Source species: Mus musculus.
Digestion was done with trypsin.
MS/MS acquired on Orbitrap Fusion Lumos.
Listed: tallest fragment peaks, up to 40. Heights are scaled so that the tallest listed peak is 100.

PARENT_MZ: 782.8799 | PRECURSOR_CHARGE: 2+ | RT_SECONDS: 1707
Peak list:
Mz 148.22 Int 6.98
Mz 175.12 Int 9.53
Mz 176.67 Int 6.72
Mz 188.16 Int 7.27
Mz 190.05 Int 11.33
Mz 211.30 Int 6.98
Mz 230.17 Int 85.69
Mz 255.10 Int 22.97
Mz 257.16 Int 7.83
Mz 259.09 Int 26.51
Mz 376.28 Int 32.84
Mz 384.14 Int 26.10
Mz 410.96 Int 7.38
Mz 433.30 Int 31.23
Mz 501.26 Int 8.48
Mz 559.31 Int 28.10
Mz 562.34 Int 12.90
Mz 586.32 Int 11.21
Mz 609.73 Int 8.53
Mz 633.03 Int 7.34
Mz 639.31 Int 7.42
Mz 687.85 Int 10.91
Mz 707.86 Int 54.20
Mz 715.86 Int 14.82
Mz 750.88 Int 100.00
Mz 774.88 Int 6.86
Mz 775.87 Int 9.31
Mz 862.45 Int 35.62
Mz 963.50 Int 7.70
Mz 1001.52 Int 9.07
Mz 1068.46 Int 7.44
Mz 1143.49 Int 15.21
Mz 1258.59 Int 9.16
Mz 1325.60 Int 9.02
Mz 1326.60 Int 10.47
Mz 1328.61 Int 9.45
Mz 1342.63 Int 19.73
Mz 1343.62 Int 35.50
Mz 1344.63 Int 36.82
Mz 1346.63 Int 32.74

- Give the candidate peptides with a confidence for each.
  1) [Acetyl]-M[Oxidation]EEVRGENEGK[TMT6plex] | 99%

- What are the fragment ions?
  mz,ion
190.05,b1
230.17,cleaved tag
255.10,b2-64
376.28,y1
384.14,b3-64
433.30,y2
501.26,y7-17^2
559.31,y8^2
562.34,y3
639.31,b5-64
750.88,prec-64^2
862.45,y6
1001.52,y7-17
1068.46,b9-64